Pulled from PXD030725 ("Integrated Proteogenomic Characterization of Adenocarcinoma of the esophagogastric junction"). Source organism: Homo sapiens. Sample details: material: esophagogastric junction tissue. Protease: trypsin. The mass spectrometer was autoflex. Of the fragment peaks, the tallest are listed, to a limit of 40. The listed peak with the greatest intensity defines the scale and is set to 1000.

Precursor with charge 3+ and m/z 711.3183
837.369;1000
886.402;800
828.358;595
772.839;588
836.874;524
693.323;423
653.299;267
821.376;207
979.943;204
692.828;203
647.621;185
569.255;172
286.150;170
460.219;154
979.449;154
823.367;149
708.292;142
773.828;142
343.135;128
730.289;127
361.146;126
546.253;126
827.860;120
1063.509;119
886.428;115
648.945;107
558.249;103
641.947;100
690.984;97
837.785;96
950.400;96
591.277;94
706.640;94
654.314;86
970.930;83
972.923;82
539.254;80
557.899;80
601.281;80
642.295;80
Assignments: b3-H2O (343.14); b3 (361.15); b4 (460.22); y14³⁺ (591.28); y15³⁺ (653.30); y11²⁺ (692.83); y5 (708.29); b6-H2O (730.29); y12²⁺ (772.84); y6 (821.38); y13-H2O²⁺ (827.86); y13-NH3²⁺ (828.36); y13²⁺ (836.87); y13²⁺ M+1 (837.37); y14²⁺ (886.40); y7 (950.40); y15-NH3²⁺ (970.93); y15²⁺ (979.45); y15²⁺ M+1 (979.94); y8 (1063.51)
Putative IDs: {"SSWVQC[Carbamidomethyl]PSHLELMNQC[Carbamidomethyl]R": "confident, 99%"}
PTMs: carbamidomethylation on C6 and carbamidomethylation on C16
Chemical formula: C88H138N28O28S3
Error: -3.1 ppm
Backbone bonds with an ion: 9 of 16
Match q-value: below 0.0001
Observed mass: 2130.933 Da